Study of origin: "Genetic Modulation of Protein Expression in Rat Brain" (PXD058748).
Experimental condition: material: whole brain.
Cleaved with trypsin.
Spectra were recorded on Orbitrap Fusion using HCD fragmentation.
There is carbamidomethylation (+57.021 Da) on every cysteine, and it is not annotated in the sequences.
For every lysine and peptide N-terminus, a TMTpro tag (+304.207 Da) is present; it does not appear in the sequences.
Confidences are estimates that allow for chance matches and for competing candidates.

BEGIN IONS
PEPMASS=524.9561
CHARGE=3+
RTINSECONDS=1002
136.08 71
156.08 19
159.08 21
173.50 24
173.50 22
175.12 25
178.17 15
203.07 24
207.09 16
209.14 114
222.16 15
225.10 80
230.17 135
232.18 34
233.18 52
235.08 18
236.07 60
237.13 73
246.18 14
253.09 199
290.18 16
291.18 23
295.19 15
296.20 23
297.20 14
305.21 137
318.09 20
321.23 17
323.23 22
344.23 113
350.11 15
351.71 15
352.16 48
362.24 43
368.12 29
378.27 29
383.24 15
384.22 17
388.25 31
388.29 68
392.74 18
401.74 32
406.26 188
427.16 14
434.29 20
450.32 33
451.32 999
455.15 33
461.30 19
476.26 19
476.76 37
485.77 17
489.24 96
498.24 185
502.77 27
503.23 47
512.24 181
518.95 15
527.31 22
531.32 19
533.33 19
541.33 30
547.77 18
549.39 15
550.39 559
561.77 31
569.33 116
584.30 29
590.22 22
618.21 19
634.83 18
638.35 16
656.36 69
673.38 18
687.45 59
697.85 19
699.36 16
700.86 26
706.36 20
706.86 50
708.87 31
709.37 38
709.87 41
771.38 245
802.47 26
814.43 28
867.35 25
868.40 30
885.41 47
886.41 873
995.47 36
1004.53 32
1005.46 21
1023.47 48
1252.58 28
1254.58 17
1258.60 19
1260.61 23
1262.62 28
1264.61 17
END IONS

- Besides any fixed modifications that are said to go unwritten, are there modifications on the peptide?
  None to report.

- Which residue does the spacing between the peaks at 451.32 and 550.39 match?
  Peak-to-peak difference 99.07; matches valine (V), residue mass 99.07.

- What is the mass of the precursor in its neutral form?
  1571.846 Da. Working: subtract the proton mass 1.00728 from the m/z, then multiply by 3.

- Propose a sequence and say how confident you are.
  TYSDDHVK, 99%

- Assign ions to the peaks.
  y1 at 451.32, y2 at 550.39, y3 at 687.45, y3^2 at 344.23, y4 at 802.47, y4^2 at 401.74, y6 at 1004.53, y6^2 at 502.77, y7^2 at 584.30, b1 at 406.26, b2 at 569.33, b3 at 656.36, b4 at 771.38, b5 at 886.41, b6 at 1023.47, b6^2 at 512.24, b7^2 at 561.77, y1-NH3 at 434.29, y4-H2O^2 at 392.74, b3-H2O at 638.35, b5-H2O at 868.40, b6-H2O at 1005.46, b6-H2O^2 at 503.23, a1 at 378.27, a2 at 541.33, a6 at 995.47, precursor-H2O^3 at 518.95, SD internal at 203.07, HV-CO internal at 209.14, DH-CO internal at 225.10, HV internal at 237.13, DH internal at 253.09, SDD internal at 318.09, DHV internal at 352.16, DDH internal at 368.12, SDDH internal at 455.15, immonium Y at 136.08, cleaved tag at 305.21

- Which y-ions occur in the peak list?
  y1, y2, y3, y4, y6 and y7.

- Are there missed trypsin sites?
  None present.

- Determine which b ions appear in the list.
  b1, b2, b3, b4, b5, b6 and b7.

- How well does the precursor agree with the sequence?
  The computed m/z is 524.9553; the error is therefore +1.5 ppm.